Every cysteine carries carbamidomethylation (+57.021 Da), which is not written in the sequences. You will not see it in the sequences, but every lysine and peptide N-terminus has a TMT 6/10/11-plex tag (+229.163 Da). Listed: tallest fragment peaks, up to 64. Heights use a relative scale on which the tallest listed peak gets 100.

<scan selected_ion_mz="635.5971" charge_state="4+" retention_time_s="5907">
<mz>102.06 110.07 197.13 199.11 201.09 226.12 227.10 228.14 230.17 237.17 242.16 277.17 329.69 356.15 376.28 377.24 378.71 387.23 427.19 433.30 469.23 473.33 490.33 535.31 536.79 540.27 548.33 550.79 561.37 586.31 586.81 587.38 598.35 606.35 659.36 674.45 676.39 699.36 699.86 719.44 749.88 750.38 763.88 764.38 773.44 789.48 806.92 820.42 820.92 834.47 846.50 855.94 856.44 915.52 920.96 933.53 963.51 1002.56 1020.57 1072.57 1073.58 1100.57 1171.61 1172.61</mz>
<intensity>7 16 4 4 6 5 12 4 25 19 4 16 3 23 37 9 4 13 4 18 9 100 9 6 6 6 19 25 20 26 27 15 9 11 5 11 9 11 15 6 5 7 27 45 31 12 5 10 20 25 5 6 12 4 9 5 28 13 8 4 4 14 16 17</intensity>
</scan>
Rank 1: FSAALDEHAPEELAELNPK (prob. 99%)
Monoisotopic mass: 2538.3372 Da
Explained intensity: 68%
Bonds covered: 15 of 18
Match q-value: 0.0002
Observed mass: 2538.359 Da
Order taken from the database: S2-A3, P10-E11, E15-L16
Annotation:
* 376.28 = y(1) +K
* 473.33 = y(2) +P
* 237.17 = y(2)²⁺
* 587.38 = y(3) +N
* 377.24 = b(1) +F
* 535.31 = b(3) +SA
* 606.35 = b(4) +A
* 719.44 = b(5) +L
* 834.47 = b(6) +D
* 963.51 = b(7) +E
* 1100.57 = b(8) +H
* 550.79 = b(8)²⁺
* 1171.61 = b(9) +A
* 586.31 = b(9)²⁺
* 699.36 = b(11)²⁺ +PE
* 763.88 = b(12)²⁺ +E
* 820.42 = b(13)²⁺ +L
* 855.94 = b(14)²⁺ +A
* 1072.57 = a(8)
* 199.11 = internal-PE-CO
* 201.09 = internal-AE
* 227.10 = internal-PE
* 228.14 = internal-LN
* 356.15 = internal-PEE
* 427.19 = internal-APEE
* 469.23 = internal-PEEL
* 540.27 = internal-PEELA
* 102.06 = imm. E
* 110.07 = imm. H
* 230.17 = tag ion
* 586.81 = b(9)²⁺ M+1
* 699.86 = b(11)²⁺ M+1
* 764.38 = b(12)²⁺ M+1
* 1073.58 = a(8) M+1
* 1172.61 = b(9) M+1
Likely interfering peptide: FIALDGSSLPQDGK (3+, m/z 636.03): y(2) 433.30, b(2) 490.33, y(3) 548.33, b(3) 561.37, b(4) 674.45, y(4) 676.39, y(5) 773.44, b(5) 789.48, b(6) 846.50, b(7) 933.53, b(8) 1020.57

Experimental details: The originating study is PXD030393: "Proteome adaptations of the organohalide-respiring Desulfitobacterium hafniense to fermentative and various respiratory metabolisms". Sample species: Desulfitobacterium hafniense DCB-2. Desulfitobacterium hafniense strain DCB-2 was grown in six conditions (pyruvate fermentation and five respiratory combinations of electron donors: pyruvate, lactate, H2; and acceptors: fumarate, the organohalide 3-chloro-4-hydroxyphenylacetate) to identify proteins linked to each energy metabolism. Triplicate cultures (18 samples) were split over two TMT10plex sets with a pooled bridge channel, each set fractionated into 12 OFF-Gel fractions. Sample conditions: strain: DCB-2; material: cells; extract: OFF-Gel peptide fraction; fraction: 01. The peptides result from digestion with trypsin. The measurements used Orbitrap Fusion Lumos as the mass spectrometer and HCD for fragmentation.